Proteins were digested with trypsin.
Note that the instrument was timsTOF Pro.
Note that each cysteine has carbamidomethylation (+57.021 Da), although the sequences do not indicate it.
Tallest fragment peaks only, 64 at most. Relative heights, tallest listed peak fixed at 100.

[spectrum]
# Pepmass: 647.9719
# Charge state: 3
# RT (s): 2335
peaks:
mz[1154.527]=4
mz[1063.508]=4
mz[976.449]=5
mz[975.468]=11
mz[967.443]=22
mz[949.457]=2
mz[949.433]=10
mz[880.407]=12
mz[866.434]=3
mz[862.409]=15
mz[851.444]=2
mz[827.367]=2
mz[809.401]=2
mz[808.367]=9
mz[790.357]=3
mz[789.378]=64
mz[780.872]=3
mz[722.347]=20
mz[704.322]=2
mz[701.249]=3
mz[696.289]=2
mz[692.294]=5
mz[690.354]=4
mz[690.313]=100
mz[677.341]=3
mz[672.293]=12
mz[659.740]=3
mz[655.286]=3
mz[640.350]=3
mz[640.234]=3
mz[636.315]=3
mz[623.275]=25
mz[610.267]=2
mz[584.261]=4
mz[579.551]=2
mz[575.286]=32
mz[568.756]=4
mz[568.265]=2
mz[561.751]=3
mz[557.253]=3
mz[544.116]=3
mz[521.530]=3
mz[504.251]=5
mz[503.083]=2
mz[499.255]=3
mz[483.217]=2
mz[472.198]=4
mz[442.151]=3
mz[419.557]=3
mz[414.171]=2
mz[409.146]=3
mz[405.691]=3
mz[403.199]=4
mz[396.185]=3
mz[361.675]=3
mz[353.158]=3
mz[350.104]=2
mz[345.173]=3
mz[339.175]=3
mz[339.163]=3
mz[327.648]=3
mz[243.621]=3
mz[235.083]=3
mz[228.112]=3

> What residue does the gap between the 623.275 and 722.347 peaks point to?
The two peaks differ by 99.072; this matches valine (V), residue mass 99.068.

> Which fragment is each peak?
403.199 y3; 504.251 y4; 575.286 y5; 690.313 y6; 789.378 y7; 975.468 y8; 623.275 b5; 722.347 b6; 361.675 b6++; 880.407 b8; 967.443 b9; 827.367 b15++; 243.621 y4-H2O++; 672.293 y6-H2O; 704.322 b6-H2O; 353.158 b6-NH3++; 396.185 b7-H2O++; 862.409 b8-H2O; 949.433 b9-H2O; 568.265 b10-H2O++; 568.756 b10-NH3++; 345.173 VSAS internal; 472.198 DQEV internal

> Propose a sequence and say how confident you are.
IHDQEVSASWVDATNNR
Confidence: secure, 99%

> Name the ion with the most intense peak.
You are looking at y6 at m/z 690.313, which corresponds to the last 6 residues (DATNNR), charge 1+.

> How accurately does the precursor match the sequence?
By calculation the m/z is 647.9732, which means an error of -2.0 ppm.

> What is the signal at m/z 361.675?
The signal at m/z 361.675 corresponds to b6++, namely the first 6 residues (IHDQEV), charge 2+.